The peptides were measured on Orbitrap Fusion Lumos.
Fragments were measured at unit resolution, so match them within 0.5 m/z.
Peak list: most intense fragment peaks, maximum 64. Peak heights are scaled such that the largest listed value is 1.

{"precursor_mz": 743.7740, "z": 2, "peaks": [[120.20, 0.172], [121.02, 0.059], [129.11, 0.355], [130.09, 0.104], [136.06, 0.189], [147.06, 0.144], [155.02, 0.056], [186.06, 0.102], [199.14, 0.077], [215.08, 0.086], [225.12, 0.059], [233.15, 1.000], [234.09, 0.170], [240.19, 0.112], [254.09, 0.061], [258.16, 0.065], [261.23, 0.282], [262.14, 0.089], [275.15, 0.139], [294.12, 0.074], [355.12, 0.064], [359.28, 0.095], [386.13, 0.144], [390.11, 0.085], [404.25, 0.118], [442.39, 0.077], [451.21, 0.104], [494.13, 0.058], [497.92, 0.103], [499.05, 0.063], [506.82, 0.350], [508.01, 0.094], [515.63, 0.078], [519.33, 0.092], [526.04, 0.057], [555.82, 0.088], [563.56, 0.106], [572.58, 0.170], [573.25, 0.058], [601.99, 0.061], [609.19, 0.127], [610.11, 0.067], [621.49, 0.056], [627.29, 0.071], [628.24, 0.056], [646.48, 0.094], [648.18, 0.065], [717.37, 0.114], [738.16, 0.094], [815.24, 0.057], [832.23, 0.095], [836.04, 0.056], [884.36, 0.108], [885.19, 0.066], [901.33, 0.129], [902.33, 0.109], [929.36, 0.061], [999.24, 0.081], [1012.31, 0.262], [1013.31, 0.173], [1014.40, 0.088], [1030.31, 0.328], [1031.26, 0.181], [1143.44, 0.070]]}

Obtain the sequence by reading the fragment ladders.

The precursor is at m/z 743.7740, its charge is 2+, and its neutral mass is 1485.533 Da.

y series, C-terminal residue first, counted from water plus a proton (19.018):
y1 147.06: +128.04 = K/Q
y2 275.15: +128.09 = K/Q
y3 404.25: +129.10 = E
y4 519.33: +115.08 = D
y5 648.18: +128.85 = E
y? 815.24: +167.06 = a stretch that the mass alone does not identify
What remains between the final y ion and the whole peptide (MH+)? 671.30 = a stretch that the mass alone does not identify

The b series goes from the N-terminus, and its starting value is a proton (1.007):
b2 261.23: +260.22 = a gap consistent with E + M, or F + L/I, or L/I + M(+15.99), or P + Y
b3 390.11: +128.88 = E

Between the cleavages of b 390.11 and y 815.24, by the precursor mass: 282.20 = a stretch that the mass alone does not identify

Together the steps give (260.22 Da)E(282.20 Da)(167.06 Da)EDE(K/Q)(K/Q), with each open stretch written as its mass.

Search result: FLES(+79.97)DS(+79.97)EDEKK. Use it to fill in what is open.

- FL: calculated 260.152, observed 260.22
- S(+79.97)D: calculated 282.025, observed 282.20
- S(+79.97): calculated 166.998, observed 167.06
Whole peptide: calculated 1485.531 Da, measured 1485.533.

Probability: 99%
Matched peaks: 233.15 = a2; 129.11 = y1-H2O; 261.23 = b2; 147.06 = y1; 386.13 = y3-H2O; 275.15 = y2; 404.25 = y3; 717.37 = y6-H3PO4; 832.23 = y7-H3PO4; 359.28 = y6-H3PO4^2; 519.33 = y4; 390.11 = b3; 999.24 = y8-H3PO4; 258.16 = y2-NH3; 648.18 = y5; 815.24 = y6